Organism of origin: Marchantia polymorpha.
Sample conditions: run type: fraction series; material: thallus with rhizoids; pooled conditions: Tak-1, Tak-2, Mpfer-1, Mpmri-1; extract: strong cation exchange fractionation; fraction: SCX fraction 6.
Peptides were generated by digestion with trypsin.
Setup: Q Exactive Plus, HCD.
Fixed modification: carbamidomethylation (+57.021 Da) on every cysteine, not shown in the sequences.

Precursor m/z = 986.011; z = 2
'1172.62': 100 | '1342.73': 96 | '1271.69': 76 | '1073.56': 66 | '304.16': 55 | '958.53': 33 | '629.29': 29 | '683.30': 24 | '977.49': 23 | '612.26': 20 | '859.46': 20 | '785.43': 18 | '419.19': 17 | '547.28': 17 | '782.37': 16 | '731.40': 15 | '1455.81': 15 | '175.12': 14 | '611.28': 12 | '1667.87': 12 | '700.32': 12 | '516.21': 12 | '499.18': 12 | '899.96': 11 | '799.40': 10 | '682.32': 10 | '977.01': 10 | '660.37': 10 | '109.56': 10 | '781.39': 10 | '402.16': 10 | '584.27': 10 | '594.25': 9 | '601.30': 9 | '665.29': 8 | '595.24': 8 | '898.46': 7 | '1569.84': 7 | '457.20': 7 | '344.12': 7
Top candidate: ATNDNLAVVDVQALKDER, confident
Modified residues: none; Elemental formula: C82H139N25O31; Intensity explained: 95%; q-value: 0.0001; Protein: Peroxisomal membrane protein 11C (AXG93_411s1280, A0A176VH76); Order not shown by the fragments: A1-T2, N3-D4
Peak assignments: 175.12 [y1], 304.16 [y2], 419.19 [y3], 547.28 [y4], 660.37 [y5], 731.40 [y6], 859.46 [y7], 958.53 [y8], 1073.56 [y9], 1172.62 [y10], 1271.69 [y11], 1342.73 [y12], 1455.81 [y13], 1569.84 [y14], 785.43 [y14++], 899.96 [y16++], 402.16 [b4], 516.21 [b5], 629.29 [b6], 700.32 [b7], 799.40 [b8], 898.46 [b9], 1667.87 [b16], 499.18 [b5-NH3], 611.28 [b6-H2O], 612.26 [b6-NH3], 682.32 [b7-H2O], 683.30 [b7-NH3], 781.39 [b8-H2O], 782.37 [b8-NH3], 601.30 [a6], 977.01 [parent-H2O++], 977.49 [parent-NH3++], 344.12 [internal NDN], 457.20 [internal NDNL]